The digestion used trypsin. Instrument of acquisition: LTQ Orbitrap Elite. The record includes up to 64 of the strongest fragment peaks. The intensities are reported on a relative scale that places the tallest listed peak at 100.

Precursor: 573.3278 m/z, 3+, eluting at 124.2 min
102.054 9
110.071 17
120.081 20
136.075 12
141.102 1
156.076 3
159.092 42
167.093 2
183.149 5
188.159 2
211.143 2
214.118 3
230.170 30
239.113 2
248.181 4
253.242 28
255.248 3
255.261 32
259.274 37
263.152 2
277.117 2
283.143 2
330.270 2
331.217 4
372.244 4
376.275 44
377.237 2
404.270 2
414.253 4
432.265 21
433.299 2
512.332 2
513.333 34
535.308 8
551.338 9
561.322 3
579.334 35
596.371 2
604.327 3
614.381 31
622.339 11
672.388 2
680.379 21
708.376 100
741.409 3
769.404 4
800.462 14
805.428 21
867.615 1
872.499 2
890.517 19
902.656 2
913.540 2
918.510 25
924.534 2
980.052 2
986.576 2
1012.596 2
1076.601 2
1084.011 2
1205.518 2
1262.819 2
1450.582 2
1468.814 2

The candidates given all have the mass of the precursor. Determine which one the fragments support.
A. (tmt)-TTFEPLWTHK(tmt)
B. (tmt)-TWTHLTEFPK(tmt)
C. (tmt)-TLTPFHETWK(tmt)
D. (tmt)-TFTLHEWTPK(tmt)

Candidate A: (tmt)-TTFEPLWTHK(tmt). Totals of matched b and y ions: 11 for A, 2 for B, 2 for C and 3 for D.

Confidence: firm, 99%
Assignments: 376.28 y1, 513.33 y2, 614.38 y3, 800.46 y4, 913.54 y5, 331.22 b1, 432.27 b2, 579.33 b3, 708.38 b4, 805.43 b5, 918.51 b6, 596.37 y3-H2O, 414.25 b2-H2O, 561.32 b3-H2O, 404.27 a2, 551.34 a3, 680.38 a4, 890.52 a6, 183.15 internal PL-CO, 211.14 internal PL, 239.11 internal TH, 277.12 internal FE, 102.05 E immonium, 110.07 H immonium, 120.08 F immonium, 159.09 W immonium, 230.17 cleaved tag